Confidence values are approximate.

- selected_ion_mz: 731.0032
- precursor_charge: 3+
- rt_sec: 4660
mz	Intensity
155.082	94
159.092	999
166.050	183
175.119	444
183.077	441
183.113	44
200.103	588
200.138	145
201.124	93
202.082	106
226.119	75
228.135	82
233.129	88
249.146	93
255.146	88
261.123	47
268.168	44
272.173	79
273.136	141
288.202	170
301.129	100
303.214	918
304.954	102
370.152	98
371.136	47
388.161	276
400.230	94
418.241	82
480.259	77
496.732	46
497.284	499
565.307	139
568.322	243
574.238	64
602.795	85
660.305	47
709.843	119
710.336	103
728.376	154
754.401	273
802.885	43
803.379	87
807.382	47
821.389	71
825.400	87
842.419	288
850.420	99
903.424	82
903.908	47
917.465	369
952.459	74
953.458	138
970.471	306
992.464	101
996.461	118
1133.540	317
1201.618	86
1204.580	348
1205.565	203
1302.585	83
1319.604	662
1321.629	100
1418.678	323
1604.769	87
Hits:
1. AQWSNWVDAYQNYFDKR (99%)
Chemical formula: C101H135N27O29
Cleavages seen: 14 of 16
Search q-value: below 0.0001
Source protein: AB hydrolase-1 domain-containing protein (DPMN_170270, A0A9D4IEF1)
Observed mass: 2189.988 Da
Residues whose order the peaks leave open: A1-Q2, S4-N5
Matched peaks: 159.092 [imm. W]; 175.119 [y1]; 183.077 [b2-NH3]; 200.103 [b2]; 202.082 [int SN]; 273.136 [int NW-CO]; 301.129 [int NW]; 303.214 [y2]; 370.152 [int WSN-H2O]; 388.161 [int WSN]; 400.230 [y3-H2O]; 418.241 [y3]; 565.307 [y4]; 602.795 [y9++]; 660.305 [y10++]; 709.843 [y11++]; 728.376 [y5]; 802.885 [y12++]; 825.400 [y6-NH3]; 842.419 [y6]; 903.424 [y14++]; 952.459 [y7-H2O]; 953.458 [y7-NH3]; 970.471 [y7]; 996.461 [y15++]; 1133.540 [y8]; 1204.580 [y9]; 1302.585 [y10-NH3]; 1319.604 [y10]; 1418.678 [y11]; 1604.769 [y12]

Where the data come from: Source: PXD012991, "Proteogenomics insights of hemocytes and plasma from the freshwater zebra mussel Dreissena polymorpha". Biological source: Dreissena polymorpha. Enzyme used for proteolysis: trypsin. MS instrument: Q Exactive.